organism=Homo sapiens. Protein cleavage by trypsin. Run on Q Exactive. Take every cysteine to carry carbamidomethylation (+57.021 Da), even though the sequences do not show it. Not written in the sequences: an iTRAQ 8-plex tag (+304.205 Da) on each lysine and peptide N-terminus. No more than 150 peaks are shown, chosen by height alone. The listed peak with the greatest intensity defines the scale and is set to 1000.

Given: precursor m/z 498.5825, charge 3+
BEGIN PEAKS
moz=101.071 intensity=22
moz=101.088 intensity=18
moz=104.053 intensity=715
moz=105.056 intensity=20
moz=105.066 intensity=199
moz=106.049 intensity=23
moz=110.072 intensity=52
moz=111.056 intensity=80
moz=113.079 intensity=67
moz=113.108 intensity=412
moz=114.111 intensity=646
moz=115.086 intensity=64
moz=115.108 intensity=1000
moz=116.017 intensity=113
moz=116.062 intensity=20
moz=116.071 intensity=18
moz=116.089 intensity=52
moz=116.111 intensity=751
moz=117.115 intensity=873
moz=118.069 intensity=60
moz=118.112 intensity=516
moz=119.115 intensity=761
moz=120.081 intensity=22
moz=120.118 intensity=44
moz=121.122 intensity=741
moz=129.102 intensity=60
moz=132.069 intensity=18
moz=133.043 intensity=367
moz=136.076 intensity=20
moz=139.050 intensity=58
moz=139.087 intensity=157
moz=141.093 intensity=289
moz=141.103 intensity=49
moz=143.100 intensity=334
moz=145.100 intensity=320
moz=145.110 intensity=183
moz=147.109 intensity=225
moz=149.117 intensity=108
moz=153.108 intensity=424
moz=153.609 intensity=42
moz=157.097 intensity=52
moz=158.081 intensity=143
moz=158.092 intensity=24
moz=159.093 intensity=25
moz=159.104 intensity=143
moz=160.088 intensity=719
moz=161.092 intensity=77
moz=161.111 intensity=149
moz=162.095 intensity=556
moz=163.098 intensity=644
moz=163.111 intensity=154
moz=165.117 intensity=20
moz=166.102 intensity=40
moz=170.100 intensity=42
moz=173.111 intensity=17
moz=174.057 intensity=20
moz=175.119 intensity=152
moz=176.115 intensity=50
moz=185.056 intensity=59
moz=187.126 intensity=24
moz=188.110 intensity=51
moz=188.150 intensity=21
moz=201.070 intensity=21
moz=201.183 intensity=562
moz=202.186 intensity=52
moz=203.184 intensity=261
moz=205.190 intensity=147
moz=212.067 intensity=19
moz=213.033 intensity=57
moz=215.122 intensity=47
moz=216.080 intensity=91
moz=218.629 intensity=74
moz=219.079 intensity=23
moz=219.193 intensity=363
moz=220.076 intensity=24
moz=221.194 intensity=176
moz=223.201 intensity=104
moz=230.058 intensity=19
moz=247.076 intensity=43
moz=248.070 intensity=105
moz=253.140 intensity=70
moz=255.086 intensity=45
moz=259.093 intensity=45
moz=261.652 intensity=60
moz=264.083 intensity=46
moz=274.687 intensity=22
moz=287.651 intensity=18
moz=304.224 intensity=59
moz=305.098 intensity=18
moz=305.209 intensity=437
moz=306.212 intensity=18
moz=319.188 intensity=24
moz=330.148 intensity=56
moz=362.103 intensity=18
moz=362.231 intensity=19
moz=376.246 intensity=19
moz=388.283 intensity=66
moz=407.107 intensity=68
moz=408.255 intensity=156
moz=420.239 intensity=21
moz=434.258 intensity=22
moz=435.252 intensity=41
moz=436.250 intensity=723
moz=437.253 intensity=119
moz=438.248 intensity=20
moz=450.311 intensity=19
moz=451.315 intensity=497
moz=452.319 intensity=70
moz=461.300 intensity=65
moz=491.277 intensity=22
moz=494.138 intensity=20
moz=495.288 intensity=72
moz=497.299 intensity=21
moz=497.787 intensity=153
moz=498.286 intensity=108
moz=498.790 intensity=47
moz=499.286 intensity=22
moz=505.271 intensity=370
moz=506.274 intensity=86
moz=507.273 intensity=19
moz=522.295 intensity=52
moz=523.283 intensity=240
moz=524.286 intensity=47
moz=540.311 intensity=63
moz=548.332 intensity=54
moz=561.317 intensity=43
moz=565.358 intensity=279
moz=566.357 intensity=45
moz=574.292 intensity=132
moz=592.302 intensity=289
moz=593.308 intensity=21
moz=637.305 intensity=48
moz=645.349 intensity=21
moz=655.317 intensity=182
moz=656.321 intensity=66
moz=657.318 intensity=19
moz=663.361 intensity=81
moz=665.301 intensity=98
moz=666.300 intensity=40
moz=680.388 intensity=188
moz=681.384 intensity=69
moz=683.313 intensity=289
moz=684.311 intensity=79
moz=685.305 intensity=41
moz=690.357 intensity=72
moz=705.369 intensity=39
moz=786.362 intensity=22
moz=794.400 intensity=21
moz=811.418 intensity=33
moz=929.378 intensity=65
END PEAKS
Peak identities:
y1 +K 451.315
y2 +N 565.358
y3 +D 680.388
y4 +M 811.418
b1 +M 436.250
b2 +S 523.283
b3 +C 683.313
b5 +MD 929.378
y2-NH3 548.332
y3-NH3 663.361
y4-NH3 794.400
b2-H2O 505.271
b3-H2O 665.301
a1 408.255
a2 495.288
a3 655.317
internal SCMD 494.138
M immonium 104.053
C(cam) immonium 133.043
whole tag 305.209
reporter ion 113.108
reporter ion 114.111
reporter ion 115.108
reporter ion 116.111
reporter ion 117.115
reporter ion 118.112
reporter ion 119.115
reporter ion 120.118
reporter ion 121.122
M immonium+i 105.056
whole tag+i 306.212
b1+i 437.253
y1+i 452.319
b2-H2O+i 506.274
b2-H2O+2i 507.273
b2+i 524.286
y2+i 566.357
a3+i 656.321
b3-H2O+i 666.300
b3+i 684.311
Assignment: MSCMDNK (very strong)
Modified residues: only the fixed ones
Molecular formula: C46[13C]14H104N16[15N]2O19S3
Theoretical neutral mass: 1492.7298 Da
Precursor error: -2.7 ppm
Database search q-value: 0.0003
Protein match: Filamin-A (FLNA, P21333)
Protein positions: 1400-1406
Species: Homo sapiens
Neutral mass: 1492.726 Da